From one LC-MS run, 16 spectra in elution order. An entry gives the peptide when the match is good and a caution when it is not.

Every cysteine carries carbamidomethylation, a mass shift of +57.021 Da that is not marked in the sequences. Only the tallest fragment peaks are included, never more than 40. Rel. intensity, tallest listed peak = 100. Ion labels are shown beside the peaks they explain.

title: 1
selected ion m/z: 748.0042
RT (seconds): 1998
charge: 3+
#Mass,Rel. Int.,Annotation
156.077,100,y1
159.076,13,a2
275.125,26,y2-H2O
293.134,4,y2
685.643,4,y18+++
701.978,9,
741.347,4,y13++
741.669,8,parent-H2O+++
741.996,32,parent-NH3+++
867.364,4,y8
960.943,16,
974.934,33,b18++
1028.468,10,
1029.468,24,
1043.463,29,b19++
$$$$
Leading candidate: DASDEEIAHRHIHGEGGHHH via the M+1 peak [55%]

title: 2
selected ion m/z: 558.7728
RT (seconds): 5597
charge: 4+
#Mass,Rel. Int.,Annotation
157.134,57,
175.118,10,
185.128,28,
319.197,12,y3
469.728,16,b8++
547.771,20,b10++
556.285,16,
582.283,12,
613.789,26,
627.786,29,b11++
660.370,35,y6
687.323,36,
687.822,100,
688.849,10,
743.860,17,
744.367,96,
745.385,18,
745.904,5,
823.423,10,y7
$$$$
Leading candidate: NSHVYHLSVGCPGYNQVTAK via the M+1 peak [90%]
Share of listed intensity explained: 22%; Species: Pseudomonas putida; Order not fixed by the main ion series: N1-S8, V9-G10, P12-G13, N15-V17, T18-K20

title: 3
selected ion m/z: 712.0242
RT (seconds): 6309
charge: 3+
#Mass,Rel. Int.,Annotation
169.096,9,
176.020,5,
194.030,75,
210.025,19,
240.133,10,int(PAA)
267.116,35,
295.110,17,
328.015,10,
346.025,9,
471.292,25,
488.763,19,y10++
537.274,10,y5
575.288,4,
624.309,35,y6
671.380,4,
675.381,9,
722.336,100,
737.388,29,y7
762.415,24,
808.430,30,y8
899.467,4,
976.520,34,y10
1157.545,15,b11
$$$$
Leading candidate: AQDVLKDSN[+0.9840]GQPAALSGAAYR via the M+1 peak [80%] or AQ[+0.9840]DVLKDSNGQPAALSGAAYR via the M+1 peak [5%]
Species: Pseudomonas putida

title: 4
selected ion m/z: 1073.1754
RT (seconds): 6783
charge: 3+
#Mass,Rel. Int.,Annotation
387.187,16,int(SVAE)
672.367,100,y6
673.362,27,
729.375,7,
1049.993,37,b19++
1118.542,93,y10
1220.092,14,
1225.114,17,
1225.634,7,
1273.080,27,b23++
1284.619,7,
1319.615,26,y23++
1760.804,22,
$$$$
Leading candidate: AGYTSVAEFHYVHHDQAGKPYADPAELSR via the M+1 peak [60%]

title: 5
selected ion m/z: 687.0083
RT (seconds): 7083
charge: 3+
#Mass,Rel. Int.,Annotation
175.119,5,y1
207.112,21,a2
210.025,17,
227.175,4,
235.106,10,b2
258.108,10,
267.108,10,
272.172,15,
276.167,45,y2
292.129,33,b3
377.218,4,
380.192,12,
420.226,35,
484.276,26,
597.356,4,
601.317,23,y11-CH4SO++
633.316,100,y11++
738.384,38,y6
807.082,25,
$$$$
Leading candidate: AYGIASTGAPPM[+15.9949]SVPHLDTR via the M+2 peak [90%]
Share of listed intensity explained: 63%; Species: Pseudomonas putida; Order not fixed by the main ion series: A1-Y2, I4-A9, P10-V14, P15-D18

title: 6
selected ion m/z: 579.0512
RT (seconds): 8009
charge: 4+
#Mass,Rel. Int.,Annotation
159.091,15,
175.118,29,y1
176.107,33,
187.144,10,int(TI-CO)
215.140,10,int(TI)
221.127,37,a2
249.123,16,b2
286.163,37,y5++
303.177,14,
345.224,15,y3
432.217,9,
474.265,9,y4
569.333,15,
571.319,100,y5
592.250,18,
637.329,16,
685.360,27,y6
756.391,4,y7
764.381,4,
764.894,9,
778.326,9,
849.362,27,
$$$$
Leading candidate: FTITNPHGKPSIDFANPEAVR via the M+2 peak [85%]
Share of listed intensity explained: 63%; Species: Pseudomonas putida; Order not fixed by the main ion series: F1-T2, I3-F14, A19-V20

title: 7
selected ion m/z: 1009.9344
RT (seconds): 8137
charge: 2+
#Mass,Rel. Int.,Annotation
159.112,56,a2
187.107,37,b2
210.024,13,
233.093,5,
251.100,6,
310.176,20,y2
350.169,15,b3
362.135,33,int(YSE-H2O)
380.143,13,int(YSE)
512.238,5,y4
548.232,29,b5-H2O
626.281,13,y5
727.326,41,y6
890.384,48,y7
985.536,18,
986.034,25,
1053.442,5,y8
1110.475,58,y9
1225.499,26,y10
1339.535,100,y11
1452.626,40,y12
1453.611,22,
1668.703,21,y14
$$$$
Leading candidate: SVYSEINDGYYTNSDYK via the M+1 peak [99%]
Share of listed intensity explained: 86%; Species: Pseudomonas putida; Order not fixed by the main ion series: S1-V2, S4-E5, S14-D15, Y16-K17

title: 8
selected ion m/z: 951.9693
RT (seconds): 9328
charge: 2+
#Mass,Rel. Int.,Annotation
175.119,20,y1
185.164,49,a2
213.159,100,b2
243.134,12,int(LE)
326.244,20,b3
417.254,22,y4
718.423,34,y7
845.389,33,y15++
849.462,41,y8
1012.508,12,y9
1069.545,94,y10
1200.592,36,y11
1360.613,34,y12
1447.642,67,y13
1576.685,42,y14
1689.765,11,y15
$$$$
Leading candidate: VLLESCMGYMSTLGGKR via the M+1 peak [99%]
Share of listed intensity explained: 100%; Species: Pseudomonas putida; Order not fixed by the main ion series: V1-L2, S11-L13, G14-K16

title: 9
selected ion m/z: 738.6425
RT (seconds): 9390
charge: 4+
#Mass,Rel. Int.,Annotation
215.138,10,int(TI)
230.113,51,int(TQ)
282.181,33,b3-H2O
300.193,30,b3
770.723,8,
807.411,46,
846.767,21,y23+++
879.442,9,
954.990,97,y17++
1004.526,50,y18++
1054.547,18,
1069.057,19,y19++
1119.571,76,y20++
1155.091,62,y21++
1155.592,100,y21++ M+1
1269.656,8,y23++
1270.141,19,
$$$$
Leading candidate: VVTITQATEVGTVYRPDELKAISATCK via the M+1 peak [55%] or VVTLTQATEVGTVYRPDELKAISATCK via the M+1 peak [20%] or VVTITQATEVGSVYRPEELKAISATCK via the M+1 peak [10%]

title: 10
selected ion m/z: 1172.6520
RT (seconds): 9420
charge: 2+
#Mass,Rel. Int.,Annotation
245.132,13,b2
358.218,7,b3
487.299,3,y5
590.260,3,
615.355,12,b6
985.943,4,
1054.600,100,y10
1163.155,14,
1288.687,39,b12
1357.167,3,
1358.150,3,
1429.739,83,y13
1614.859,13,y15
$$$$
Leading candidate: LMLLSGIGKPYDPVKNEGVVGR via the M+2 peak [90%]
Share of listed intensity explained: 91%; Species: Pseudomonas putida; Order not fixed by the main ion series: L1-M2, L4-G6, G8-K9, P10-D12, P13-E17, G18-R22

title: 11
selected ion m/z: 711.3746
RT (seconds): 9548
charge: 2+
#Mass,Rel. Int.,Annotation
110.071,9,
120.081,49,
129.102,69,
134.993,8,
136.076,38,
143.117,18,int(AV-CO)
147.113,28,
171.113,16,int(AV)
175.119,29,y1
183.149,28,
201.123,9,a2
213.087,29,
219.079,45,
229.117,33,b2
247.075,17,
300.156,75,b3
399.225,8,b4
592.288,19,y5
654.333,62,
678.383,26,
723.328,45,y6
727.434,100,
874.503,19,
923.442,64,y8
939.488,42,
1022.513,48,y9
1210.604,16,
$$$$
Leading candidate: LDAVVTVMGTVCR via the M+1 peak [90%]
Share of listed intensity explained: 38%; Species: Pseudomonas putida; Order not fixed by the main ion series: L1-D2, T6-V7, G9-C12

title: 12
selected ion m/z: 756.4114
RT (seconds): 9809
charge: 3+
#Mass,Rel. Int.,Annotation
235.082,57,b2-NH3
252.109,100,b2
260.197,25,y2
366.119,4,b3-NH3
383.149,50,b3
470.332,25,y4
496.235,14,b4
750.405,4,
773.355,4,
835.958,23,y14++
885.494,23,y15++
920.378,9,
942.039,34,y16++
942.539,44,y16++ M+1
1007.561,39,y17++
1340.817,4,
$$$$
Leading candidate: NHMLVGGIRPHFYCLPILK via the M+2 peak [90%]
Share of listed intensity explained: 96%; Species: Pseudomonas putida; Order not fixed by the main ion series: N1-H2, G6-L15, P16-I17, L18-K19

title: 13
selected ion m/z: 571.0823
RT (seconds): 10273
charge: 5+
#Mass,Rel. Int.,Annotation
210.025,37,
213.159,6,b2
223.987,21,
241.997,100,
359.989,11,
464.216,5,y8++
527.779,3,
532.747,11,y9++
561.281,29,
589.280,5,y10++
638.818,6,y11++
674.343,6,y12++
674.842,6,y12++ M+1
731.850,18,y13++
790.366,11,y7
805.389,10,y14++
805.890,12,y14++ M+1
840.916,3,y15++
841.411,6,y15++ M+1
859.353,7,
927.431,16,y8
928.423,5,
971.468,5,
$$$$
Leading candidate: LVADWNKDEVAFDAVIHHGDSDQLR via the M+1 peak [45%] or LVADWQKDDVAFDAVIHHGDSDQLR via the M+1 peak [45%]

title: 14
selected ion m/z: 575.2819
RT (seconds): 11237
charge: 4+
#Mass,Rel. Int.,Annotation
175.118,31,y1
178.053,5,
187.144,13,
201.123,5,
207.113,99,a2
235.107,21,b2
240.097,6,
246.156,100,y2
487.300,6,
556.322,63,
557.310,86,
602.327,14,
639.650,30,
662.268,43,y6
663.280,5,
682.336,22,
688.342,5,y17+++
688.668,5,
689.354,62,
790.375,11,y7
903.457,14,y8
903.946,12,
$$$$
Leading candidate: AYEQEEILRDFLKGDEDAR via the M+1 peak [90%]
Share of listed intensity explained: 49%; Species: Pseudomonas putida; Order not fixed by the main ion series: A1-Y2, E3-F11, G14-D17

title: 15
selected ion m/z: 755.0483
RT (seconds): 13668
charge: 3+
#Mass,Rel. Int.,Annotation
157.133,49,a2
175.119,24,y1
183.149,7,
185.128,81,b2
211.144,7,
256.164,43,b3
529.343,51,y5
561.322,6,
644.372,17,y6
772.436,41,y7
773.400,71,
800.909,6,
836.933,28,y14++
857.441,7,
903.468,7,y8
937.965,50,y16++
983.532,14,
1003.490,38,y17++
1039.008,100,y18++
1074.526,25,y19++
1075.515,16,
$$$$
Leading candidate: LAAMSDERIEELMQDAGIIR via the M+2 peak [99%]
Share of listed intensity explained: 81%; Species: Pseudomonas putida; Order not fixed by the main ion series: S5-D6, E7-L12, A16-I19

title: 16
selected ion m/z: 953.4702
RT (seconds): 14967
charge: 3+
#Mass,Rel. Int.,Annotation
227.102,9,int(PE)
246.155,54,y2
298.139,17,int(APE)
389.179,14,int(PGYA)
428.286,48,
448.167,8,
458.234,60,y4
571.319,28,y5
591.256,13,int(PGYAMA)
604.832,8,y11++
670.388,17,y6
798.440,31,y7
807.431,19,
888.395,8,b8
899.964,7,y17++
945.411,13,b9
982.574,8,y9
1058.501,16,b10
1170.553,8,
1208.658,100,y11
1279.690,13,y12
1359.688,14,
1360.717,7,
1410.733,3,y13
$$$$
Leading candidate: MNPETMLAGLPGYAMAPEAIQVLPDAR via the M+2 peak [90%]
Share of listed intensity explained: 80%; Species: Pseudomonas putida; Order not fixed by the main ion series: M1-A8, P11-A14, P17-E18, A19-I20, P24-D25, A26-R27

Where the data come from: The origin of the sample is Pseudomonas putida KT2440. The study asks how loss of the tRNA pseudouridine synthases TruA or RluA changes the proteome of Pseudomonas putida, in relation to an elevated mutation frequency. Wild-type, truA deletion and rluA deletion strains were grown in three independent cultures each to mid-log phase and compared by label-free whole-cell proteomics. Recorded for this sample: strain: PaW85 (KT2440 isogenic); material: whole cells; genotype: wild type; medium: M9 glucose + casamino acids; time: mid-log phase. Digestion was done with trypsin. Source instrument: LTQ Orbitrap XL.